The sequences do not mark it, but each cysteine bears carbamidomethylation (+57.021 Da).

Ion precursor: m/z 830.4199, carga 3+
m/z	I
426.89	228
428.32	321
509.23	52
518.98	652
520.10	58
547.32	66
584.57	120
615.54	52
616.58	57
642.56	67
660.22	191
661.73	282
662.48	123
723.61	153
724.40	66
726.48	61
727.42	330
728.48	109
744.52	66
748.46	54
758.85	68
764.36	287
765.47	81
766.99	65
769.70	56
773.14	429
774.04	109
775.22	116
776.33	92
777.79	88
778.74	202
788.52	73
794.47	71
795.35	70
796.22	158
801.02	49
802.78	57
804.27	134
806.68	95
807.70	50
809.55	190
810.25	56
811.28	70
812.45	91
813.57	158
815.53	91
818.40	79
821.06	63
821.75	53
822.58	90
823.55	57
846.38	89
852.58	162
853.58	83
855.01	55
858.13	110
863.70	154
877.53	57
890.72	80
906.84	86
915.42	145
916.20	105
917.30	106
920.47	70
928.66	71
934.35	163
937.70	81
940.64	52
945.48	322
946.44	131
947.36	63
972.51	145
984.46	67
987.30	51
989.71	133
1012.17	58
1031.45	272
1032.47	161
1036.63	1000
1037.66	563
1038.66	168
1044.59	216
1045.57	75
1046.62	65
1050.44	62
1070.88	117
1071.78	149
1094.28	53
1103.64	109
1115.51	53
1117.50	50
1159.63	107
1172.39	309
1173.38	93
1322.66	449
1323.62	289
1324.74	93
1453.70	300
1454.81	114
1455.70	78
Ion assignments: y4 = 428.32, y6 = 642.56, y8 = 852.58, y8++ = 426.89, y10 = 1036.63, y10++ = 518.98, y11++ = 584.57, y13++ = 723.61, y14++ = 773.14, y15++ = 822.58, y16++ = 858.13, b5 = 547.32, b6 = 660.22, b8 = 846.38, b9 = 945.48, b10 = 1044.59, b11 = 1159.63, b12 = 1322.66, b13 = 1453.70, b13++ = 727.42, b19++ = 1031.45, b22++ = 1172.39, y15-H2O++ = 813.57, b14-H2O++ = 766.99, a8 = 818.40, y17++ or b17-H2O++ = 915.42, y8 isotope = 853.58, b9 isotope = 946.44, b10 isotope = 1045.57, b12 isotope = 1323.62, b13 isotope = 1454.81
Candidate sequences:
1. GVQMMLDAVVDYMPSPLDVPAIK (99%)
PTMs: none
Calculated mass: 2488.2416 Da
Observed mass: 2488.238 Da

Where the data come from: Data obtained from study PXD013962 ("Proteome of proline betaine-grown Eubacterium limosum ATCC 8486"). Species: Eubacterium limosum. Recorded for this sample: strain: ATCC 8486; material: cells; medium: defined medium with 50 mM proline betaine; treatment: growth substrate proline betaine. Cleaved with trypsin. Acquisition was done on Orbitrap Fusion. Expect fragment mass errors of up to 0.5 m/z.